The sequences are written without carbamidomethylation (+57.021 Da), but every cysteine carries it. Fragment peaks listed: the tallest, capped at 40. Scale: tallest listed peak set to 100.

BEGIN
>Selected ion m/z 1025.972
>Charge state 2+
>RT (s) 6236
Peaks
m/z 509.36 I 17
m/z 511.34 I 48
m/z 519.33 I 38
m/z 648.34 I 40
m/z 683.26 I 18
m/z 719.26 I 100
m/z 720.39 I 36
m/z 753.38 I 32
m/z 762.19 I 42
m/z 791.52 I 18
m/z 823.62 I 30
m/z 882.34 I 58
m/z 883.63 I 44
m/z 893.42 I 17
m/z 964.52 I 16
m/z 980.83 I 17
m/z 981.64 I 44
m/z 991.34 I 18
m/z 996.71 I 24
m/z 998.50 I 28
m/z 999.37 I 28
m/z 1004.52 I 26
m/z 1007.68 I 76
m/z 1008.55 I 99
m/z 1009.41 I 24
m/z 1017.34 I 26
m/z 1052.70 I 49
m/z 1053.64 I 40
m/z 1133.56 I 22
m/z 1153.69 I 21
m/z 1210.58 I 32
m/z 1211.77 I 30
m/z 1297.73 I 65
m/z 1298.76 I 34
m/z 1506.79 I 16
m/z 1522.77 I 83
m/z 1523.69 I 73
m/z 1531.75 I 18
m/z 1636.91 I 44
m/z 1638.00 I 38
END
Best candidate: QGLDNPQ(deam)SGTGLYAETGWR, probability 0.45; or Q(deam)GLDNPQSGTGLYAETGWR, probability 0.20; or QGLDNPQSGTGLYAETGWR selected as M+1, probability 0.15; or QGLDN(deam)PQSGTGLYAETGWR, probability 0.10
Protein match: Porin (MXAN_5855, Q1D031) | Location: 298-316 | Taxon: Myxococcus xanthus | Measured neutral mass: 2049.929 Da
Marked peaks for the leading candidate:
y4+: 519.33
y5+: 648.34
y6+: 719.26
y7+: 882.34
y9+: 1052.70
y10+: 1153.69
y11+: 1210.58
y12+: 1297.73
y14+: 1523.69
b10+: 999.37
y14-NH3+: 1506.79
b5-NH3+: 511.34
y6+ M+1: 720.39
y9+ M+1: 1053.64
y11+ M+1: 1211.77
y12+ M+1: 1298.76

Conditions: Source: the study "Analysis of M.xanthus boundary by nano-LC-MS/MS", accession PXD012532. Taxonomy: Myxococcus xanthus DK 1622. Recorded for this sample: strain: DK1622; material: colony cells from interaction zone; medium: CTT agar (1.5%); pairing: wild type with wild type (non-boundary); genotype: wild type. Digestion enzyme: trypsin. The measurements used LTQ Orbitrap Velos as the mass spectrometer and CID for fragmentation. Fragment tolerance: 0.5 m/z.